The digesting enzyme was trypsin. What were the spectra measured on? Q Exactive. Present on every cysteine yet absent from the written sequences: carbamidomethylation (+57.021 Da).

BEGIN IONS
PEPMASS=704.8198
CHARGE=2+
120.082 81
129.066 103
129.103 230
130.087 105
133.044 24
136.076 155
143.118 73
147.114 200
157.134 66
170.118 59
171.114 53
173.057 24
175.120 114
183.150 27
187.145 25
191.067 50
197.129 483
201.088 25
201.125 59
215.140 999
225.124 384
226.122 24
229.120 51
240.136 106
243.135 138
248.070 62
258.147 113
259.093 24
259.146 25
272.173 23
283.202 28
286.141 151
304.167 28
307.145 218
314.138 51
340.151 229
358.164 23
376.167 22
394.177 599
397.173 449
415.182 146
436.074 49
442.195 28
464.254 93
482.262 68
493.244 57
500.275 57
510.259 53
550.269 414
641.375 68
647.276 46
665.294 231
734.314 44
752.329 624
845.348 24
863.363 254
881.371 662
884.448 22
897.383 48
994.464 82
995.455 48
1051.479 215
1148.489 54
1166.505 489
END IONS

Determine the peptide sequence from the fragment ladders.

With m/z 704.8198 and charge 2+, the precursor has a neutral mass of 1407.625 Da.

y-ion ladder, read starting at the C-terminus, from H2O plus a proton (19.018):
y1 147.114: +128.096 = K
y2 307.145: +160.031 = C(+57.02)
y3 394.177: +87.032 = S
y4 493.244: +99.067 = V
y5 550.269: +57.025 = G
y6 665.294: +115.025 = perhaps D
y7 752.329: +87.035 = S
y8 881.371: +129.042 = E
y9 994.464: +113.093 = L/I
y10 1051.479: +57.015 = G
y11 1166.505: +115.026 = D
The last y ion falls 242.13 short of MH+, which corresponds to a mass that would fit E + L/I, or K + N

b series, read from the N-terminus, beginning at a proton (1.007):
b2 243.135: +242.128 = a mass that would fit E + L/I, or K + N
b3 358.164: +115.029 = D
b4 415.182: +57.018 = G

Result: [242.128]DGLES[115.025]GVSCK, incomplete where a mass is shown. Leu and Ile weigh the same, so both are written L.

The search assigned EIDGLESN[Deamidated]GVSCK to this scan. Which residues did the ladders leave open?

EI accounts for the 242.128 gap (calc. 242.127).
N[Deamidated] accounts for the 115.025 gap (calc. 115.027).
The peptide's calculated mass is 1407.619 Da.

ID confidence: 99%
Explained peaks: {"y(1)-H2O": 129.103, "y(1)-NH3": 130.087, "imm C(cam)": 133.044, "int. GL-CO": 143.118, "y(1)": 147.114, "int. GL": 171.114, "int. DG": 173.057, "int. ID-CO": 201.125, "a(2)": 215.140, "b(2)-H2O": 225.124, "int. ID": 229.120, "b(2)": 243.135, "int. SC": 248.070, "int. IDG": 286.141, "y(2)": 307.145, "b(3)-H2O": 340.151, "b(3)": 358.164, "y(3)-H2O": 376.167, "y(3)": 394.177, "b(4)-H2O": 397.173, "b(4)": 415.182, "y(4)": 493.244, "b(5)-H2O": 510.259, "y(5)": 550.269, "y(6)": 665.294, "y(7)-H2O": 734.314, "y(7)": 752.329, "y(8)-H2O": 863.363, "y(8)": 881.371, "y(9)": 994.464, "y(10)": 1051.479, "y(11)-H2O": 1148.489, "y(11)": 1166.505}